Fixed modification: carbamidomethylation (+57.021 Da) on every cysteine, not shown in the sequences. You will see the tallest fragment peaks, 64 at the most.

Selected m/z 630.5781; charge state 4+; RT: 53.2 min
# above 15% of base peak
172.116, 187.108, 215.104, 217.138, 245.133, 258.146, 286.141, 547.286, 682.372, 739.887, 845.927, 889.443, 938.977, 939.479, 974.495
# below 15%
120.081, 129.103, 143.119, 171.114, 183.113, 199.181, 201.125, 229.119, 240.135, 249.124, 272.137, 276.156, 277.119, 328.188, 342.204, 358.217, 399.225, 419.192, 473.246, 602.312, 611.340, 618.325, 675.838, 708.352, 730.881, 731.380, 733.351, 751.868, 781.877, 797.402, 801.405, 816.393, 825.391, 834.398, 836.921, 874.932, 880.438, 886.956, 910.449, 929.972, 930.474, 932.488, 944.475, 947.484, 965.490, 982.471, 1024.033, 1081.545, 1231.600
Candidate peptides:
* MLLDVAVSPDDRFILTADRDEK	confident, 99%
Modifications: none; Calculated monoisotopic mass: 2518.2737 Da; Error: +3.8 ppm; Protein's organism: Homo sapiens; Precursor neutral mass: 2518.283 Da; Order not fixed by the main ion series: M1-L2, R12-I14, A17-D18, R19-D20, E21-K22
Ions assigned: 276.156 (y2), 547.286 (y4), 733.351 (y6), 834.398 (y7), 947.484 (y8), 682.372 (y11^2), 739.887 (y12^2), 797.402 (y13^2), 845.927 (y14^2), 889.443 (y15^2), 938.977 (y16^2), 974.495 (y17^2), 1024.033 (y18^2), 1081.545 (y19^2), 245.133 (b2), 358.217 (b3), 473.246 (b4), 129.103 (y1-H2O), 258.146 (y2-H2O), 816.393 (y7-H2O), 730.881 (y12-H2O^2), 731.380 (y12-NH3^2), 836.921 (y14-H2O^2), 880.438 (y15-H2O^2), 929.972 (y16-H2O^2), 965.490 (y17-H2O^2), 217.138 (a2), 143.119 (internal-VA-CO), 171.114 (internal-VA), 187.108 (internal-VS), 201.125 (internal-LD-CO), 215.104 (internal-DV), 229.119 (internal-LD), 272.137 (internal-DR), 286.141 (internal-DVA), 328.188 (internal-LDV), 342.204 (internal-LLD), 399.225 (internal-LDVA), 120.081 (Imm-F), 930.474 (y16-H2O^2 isotope), 939.479 (y16^2 isotope)

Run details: The sample comes from Homo sapiens. Ions fragmented via HCD.